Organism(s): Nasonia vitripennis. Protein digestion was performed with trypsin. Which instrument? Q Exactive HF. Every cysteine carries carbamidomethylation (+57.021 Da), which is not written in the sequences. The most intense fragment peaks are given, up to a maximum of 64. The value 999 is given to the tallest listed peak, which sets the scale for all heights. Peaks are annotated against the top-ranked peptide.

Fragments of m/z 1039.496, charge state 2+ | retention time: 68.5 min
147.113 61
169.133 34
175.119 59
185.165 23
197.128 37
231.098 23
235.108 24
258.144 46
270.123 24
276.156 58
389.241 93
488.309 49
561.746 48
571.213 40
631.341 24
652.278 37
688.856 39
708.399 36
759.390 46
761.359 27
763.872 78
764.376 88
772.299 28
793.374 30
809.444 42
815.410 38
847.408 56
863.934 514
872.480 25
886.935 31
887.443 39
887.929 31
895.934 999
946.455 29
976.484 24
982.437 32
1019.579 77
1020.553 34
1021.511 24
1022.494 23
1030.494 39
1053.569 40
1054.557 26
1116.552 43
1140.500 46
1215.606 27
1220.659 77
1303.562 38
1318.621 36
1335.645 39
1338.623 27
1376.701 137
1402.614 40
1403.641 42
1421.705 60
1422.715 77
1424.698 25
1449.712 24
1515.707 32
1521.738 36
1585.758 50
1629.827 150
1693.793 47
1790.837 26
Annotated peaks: 147.113 (y1), 276.156 (y2), 389.241 (y3), 488.309 (y4), 708.399 (y6), 809.444 (y7), 1019.579 (y9), 1220.659 (y12), 1449.712 (y14), 1693.793 (y16), 847.408 (y16++), 1790.837 (y17), 895.934 (y17++), 946.455 (y18++), 258.144 (y2-H2O), 815.410 (y16-CH4SO++), 863.934 (y17-CH4SO++), 886.935 (y17-H2O++), 270.123 (b2-H2O), 1030.494 (parent-H2O++), 631.341 (internal PITGYV), 887.443 (y17-H2O++ isotope)
Sequence: WTPPM[Oxidation]NDGGSPITGYVIEK, 0.99
Formula: C93H140N22O30S; Monoisotopic mass: 2076.9826 Da; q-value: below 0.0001; Precursor neutral mass: 2076.977 Da; Stretches of unproven order: P4-M5, N6-D7, G8-S10, P11-I12, G14-Y15